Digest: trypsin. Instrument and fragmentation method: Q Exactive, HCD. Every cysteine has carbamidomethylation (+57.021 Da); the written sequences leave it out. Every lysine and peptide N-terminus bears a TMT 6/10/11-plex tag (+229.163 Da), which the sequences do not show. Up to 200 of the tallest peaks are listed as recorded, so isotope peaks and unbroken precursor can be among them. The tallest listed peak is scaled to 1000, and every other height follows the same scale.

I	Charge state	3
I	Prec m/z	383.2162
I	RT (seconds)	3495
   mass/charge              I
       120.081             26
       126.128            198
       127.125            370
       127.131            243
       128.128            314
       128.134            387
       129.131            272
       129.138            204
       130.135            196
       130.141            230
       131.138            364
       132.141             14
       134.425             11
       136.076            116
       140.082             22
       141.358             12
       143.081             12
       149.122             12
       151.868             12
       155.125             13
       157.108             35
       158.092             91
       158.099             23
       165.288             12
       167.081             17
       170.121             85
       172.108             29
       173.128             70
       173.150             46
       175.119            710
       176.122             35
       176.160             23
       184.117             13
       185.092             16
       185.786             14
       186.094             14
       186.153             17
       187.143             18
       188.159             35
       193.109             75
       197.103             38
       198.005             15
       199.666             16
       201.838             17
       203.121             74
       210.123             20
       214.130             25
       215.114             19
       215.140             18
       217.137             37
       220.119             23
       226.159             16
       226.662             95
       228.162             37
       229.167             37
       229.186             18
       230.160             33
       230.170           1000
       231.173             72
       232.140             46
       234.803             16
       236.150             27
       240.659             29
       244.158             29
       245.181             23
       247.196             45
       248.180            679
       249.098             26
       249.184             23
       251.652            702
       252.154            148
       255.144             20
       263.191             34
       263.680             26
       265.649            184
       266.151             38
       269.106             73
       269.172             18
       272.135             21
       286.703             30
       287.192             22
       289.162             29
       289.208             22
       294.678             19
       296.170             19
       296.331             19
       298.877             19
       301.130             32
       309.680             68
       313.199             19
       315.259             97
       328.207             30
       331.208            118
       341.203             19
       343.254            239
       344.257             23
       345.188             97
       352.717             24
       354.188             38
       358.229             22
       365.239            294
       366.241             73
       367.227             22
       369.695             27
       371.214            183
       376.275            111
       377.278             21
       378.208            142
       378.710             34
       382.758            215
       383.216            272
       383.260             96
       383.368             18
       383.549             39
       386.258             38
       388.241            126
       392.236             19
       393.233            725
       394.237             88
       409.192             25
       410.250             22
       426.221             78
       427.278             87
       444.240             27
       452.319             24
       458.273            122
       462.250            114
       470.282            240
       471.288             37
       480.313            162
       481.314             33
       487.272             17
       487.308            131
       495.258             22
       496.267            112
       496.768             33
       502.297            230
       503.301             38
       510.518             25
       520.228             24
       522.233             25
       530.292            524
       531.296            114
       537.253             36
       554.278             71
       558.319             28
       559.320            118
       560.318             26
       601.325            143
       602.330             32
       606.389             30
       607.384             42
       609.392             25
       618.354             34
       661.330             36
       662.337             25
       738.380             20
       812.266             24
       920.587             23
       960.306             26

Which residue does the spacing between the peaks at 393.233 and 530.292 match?
Spacing 137.059 -> histidine (H), residue mass 137.059.

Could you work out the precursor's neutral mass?
From (m/z − 1.00728) × 3 we get 1146.627 Da.

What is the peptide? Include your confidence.
YHMVGRR, 99%

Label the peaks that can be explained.
ion	m/z
whole tag	230.170
b_1	393.233
y_1	175.119
b_2	530.292
reporter	128.134
reporter	127.125
reporter	131.138
reporter	128.128
a_1	365.239
reporter	129.131
precursor³⁺	383.216
reporter	127.131
y_4-NH3	470.282
a_2	502.297
reporter	130.141
reporter	129.138
reporter	126.128
reporter	130.135
b_2²⁺	265.649
y_3-NH3	371.214
y_5-NH3	601.325
y_6²⁺	378.208
y_4	487.308
y_3	388.241
imm. Y	136.076
b_2 isotope	531.296
y_1-NH3	158.092
b_1 isotope	394.237
HM internal	269.106
a_1 isotope	366.241
whole tag isotope	231.173
y_5²⁺	309.680
precursor³⁺ isotope	383.549
a_2 isotope	503.301
b_2²⁺ isotope	266.151
y_4-NH3 isotope	471.288
b_3	661.330
y_1 isotope	176.122
y_1-H2O	157.108
y_6²⁺ isotope	378.710
y_5	618.354
y_5-NH3 isotope	602.330
y_4²⁺	244.158
MVGR internal	444.240
y_6-NH3²⁺	369.695
b_3 isotope	662.337
GR internal	214.130
y_6-NH3	738.380
VGR internal	313.199
b_6²⁺	487.272
reporter isotope	132.141